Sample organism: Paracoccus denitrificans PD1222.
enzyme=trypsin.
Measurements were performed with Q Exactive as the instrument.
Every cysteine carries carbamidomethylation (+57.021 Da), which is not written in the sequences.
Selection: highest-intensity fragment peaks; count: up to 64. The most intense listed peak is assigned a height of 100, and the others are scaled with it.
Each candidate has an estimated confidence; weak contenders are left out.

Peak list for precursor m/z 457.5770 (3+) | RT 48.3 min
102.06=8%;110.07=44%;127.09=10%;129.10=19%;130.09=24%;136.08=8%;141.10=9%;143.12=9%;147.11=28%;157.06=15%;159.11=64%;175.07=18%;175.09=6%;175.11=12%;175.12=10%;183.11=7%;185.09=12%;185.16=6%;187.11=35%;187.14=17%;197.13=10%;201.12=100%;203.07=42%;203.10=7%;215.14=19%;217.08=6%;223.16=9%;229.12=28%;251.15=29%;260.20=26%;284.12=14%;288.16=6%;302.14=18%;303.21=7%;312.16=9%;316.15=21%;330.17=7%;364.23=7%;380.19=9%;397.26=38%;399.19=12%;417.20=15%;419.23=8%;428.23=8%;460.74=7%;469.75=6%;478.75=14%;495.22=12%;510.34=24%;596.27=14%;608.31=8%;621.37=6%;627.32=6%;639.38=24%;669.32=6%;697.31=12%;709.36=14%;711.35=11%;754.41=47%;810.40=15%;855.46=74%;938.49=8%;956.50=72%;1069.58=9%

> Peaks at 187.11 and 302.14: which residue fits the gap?
The gap equals 115.03 and corresponds to aspartate (D), which has a residue mass of 115.03.

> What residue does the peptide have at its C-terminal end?
K, that is, lysine.

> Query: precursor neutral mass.
Mass (neutral) 1369.709 Da, computed as (m/z − 1.00728) × 3.

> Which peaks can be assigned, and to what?
147.11 y1 +K
260.20 y2 +L
397.26 y3 +H
510.34 y4 +L
639.38 y5 +E
754.41 y6 +D
855.46 y7 +T
428.23 y7 2+
956.50 y8 +T
478.75 y8 2+
1069.58 y9 +L
187.11 b2 +VS
302.14 b3 +D
129.10 y1-H2O
130.09 y1-NH3
621.37 y5-H2O
419.23 y7-H2O 2+
938.49 y8-H2O
469.75 y8-H2O 2+
627.32 y11-H2O 2+
284.12 b3-H2O
159.11 a2
175.07 internal-SD-CO
175.11 internal-TT-CO
185.09 internal-TT-H2O
187.14 internal-LT-CO
197.13 internal-LT-H2O
201.12 internal-DL-CO
203.07 internal-SD
203.10 internal-TT
215.14 internal-LT
217.08 internal-TD
223.16 internal-LH-CO
229.12 internal-DL
251.15 internal-LH
312.16 internal-DLT-H2O
316.15 internal-SDL
330.17 internal-DLT
364.23 internal-LHL
380.19 internal-ELH
417.20 internal-SDLT
495.22 internal-DELH
102.06 immonium E
110.07 immonium H

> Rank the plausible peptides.
VSDLTTDELHLK (0.99)

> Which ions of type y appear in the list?
y1, y2, y3, y4, y5, y6, y7, y8 and y9.

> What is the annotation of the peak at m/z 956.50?
The annotation at m/z 956.50 is y8, which stands for the last 8 residues (TTDELHLK), charge 1+.

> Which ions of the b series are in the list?
b2 and b3.

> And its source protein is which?
Asparagine synthetase domain-containing protein (Pden_3554, A1B7Y0), residues 338 to 349.